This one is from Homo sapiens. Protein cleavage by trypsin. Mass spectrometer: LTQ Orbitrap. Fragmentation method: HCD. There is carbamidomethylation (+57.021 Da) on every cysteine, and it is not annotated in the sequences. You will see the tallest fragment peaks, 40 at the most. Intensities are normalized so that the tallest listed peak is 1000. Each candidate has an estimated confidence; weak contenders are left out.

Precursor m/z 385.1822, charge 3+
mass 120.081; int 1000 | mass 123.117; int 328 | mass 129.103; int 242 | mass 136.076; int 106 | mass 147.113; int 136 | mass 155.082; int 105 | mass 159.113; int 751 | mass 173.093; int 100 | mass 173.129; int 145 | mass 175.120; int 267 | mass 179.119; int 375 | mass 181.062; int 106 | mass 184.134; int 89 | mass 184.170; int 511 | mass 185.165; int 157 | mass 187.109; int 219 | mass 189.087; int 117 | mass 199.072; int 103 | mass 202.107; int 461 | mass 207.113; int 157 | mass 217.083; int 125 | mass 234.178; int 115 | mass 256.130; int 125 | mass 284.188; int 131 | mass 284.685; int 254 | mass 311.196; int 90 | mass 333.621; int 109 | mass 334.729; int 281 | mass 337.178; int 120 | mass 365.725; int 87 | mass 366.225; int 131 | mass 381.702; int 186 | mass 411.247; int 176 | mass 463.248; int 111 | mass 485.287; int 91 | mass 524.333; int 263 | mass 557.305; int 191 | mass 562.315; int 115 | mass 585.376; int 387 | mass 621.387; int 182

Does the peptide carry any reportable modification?
No, none.

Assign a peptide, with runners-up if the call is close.
EDFAEVCKR
Match confidence: probable, 95%

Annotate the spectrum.
Imm-F: 120.081
y1: 175.120
y6++: 381.702
a2: 217.083
y5-H2O++: 337.178
y4: 562.315
y3: 463.248